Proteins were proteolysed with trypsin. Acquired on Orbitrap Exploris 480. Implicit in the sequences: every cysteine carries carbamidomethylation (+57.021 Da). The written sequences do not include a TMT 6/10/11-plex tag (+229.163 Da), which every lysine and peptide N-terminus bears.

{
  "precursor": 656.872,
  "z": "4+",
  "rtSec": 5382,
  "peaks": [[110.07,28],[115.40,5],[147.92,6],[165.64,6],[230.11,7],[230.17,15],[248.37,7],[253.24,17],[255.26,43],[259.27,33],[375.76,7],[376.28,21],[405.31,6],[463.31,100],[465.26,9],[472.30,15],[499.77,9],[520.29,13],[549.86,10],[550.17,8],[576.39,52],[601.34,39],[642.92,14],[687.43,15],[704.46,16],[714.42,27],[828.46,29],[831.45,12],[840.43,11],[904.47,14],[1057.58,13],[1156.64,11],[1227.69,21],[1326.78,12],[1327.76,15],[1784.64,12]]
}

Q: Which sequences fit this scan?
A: IEELNTQVAVHSEQIQISK
Posterior probability: 0.99

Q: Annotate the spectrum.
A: 376.28 is y1, 463.31 is y2, 576.39 is y3, 704.46 is y4, 472.30 is b2, 601.34 is b3, 714.42 is b4, 828.46 is b5, 1057.58 is b7, 1156.64 is b8, 1227.69 is b9, 840.43 is b13++, 904.47 is b14++, 687.43 is y4-NH3, 831.45 is b13-H2O++, 230.11 is TQ internal, 110.07 is imm H, 230.17 is intact tag

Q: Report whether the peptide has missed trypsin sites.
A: No, none.